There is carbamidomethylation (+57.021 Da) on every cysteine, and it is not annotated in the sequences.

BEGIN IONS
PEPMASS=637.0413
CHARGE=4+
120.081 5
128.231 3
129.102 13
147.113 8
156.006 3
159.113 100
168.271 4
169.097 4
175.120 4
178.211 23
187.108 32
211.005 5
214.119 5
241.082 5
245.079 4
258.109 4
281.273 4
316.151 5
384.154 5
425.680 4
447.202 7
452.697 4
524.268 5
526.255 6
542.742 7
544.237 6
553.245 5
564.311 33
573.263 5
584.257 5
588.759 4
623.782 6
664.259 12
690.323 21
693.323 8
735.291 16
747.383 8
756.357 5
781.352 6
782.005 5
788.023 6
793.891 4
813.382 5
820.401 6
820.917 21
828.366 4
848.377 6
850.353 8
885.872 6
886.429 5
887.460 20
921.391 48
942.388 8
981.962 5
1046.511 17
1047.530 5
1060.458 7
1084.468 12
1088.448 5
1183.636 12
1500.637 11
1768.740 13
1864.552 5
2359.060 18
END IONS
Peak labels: 159.113 a2; 921.391 b8; 564.311 y5; 187.108 b2; 2359.060 y21; 1768.740 b16; 129.102 y1-18; 1084.468 y10; 147.113 y1; 850.353 b7; 542.742 y10^2; 120.081 Imm-F; 316.151 b3; 214.119 internal-NV; 573.263 b10-17^2; 756.357 y14^2; 584.257 b5; 211.005 internal-GD(ca); 169.097 b2-18; 258.109 internal-QE; 425.680 b7^2
First choice: SVEMHHEALQEAVPGDNVGFNVK with a calcium ion in place of two protons (+37.947 Da) (unlocalised)
Match probability: 40%
Alternatives: anything else - 60%

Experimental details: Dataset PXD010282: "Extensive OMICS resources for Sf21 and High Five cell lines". Species in the dataset: Spodoptera frugiperda and Trichoplusia ni. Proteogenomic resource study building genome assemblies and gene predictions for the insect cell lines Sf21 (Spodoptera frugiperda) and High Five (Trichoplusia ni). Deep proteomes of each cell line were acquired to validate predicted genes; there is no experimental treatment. Sample details: strain: High Five; material: cells; extract: tryptic peptides, high pH reversed-phase prefractionated; method: MaxQuant Andromeda peak list, HCD FTMS. Enzyme used for proteolysis: trypsin. Peaks come from MaxQuant's processed lists, in which most multiply charged fragments are given as 1+.